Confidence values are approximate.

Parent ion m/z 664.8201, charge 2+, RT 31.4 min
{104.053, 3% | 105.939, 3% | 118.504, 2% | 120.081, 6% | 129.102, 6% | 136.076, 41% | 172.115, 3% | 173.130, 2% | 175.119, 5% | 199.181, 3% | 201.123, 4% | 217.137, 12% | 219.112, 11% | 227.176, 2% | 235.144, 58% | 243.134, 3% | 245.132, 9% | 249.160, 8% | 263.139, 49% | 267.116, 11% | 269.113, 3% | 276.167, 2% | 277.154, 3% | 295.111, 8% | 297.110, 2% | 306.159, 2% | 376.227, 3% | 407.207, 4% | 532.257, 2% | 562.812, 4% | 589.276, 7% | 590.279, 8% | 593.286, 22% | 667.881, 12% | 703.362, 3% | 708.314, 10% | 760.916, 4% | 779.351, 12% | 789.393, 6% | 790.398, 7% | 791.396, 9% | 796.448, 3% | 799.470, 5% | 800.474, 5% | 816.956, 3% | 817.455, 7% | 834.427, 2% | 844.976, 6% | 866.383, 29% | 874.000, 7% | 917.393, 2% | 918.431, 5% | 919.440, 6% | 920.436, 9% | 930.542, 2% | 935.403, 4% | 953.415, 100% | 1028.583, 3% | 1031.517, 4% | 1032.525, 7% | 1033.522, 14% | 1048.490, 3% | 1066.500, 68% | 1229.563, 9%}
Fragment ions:
104.053: Imm-M
136.076: Imm-Y
173.130: int(IS-CO)
175.119: y1
201.123: int(IS)
235.144: a2
249.160: int(YI-CO)
263.139: b2
276.167: y2
277.154: int(YI)
376.227: b3
407.207: y3
593.286: y4
708.314: y5
779.351: y6
866.383: y7
935.403: y8-H2O
953.415: y8
1048.490: y9-H2O
1066.500: y9
1229.563: y10
Top hit: VYISSADWMTR
Estimated confidence: 0.99
Molecular formula: C59H89N15O18S
Monoisotopic mass: 1327.6231 Da
Error: +1.9 ppm
Explained intensity: 65%
Protein's organism: Cellulophaga lytica
Likely also present: YMLESIGPEMR (2+), giving b2 295.111, y2 306.159, y4 532.257, y5 589.276, y7 789.393, y8 918.431, y9 1031.517

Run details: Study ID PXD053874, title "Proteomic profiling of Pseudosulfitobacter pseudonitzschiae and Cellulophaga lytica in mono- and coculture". Species listed for the study: Cellulophaga lytica and Pseudosulfitobacter pseudonitzschiae. Conditions of this sample: material: cells from agar colonies; medium: RMAR agar (1.2% agar). Enzyme: trypsin. Instrument: Orbitrap Exploris 480; fragmentation: HCD.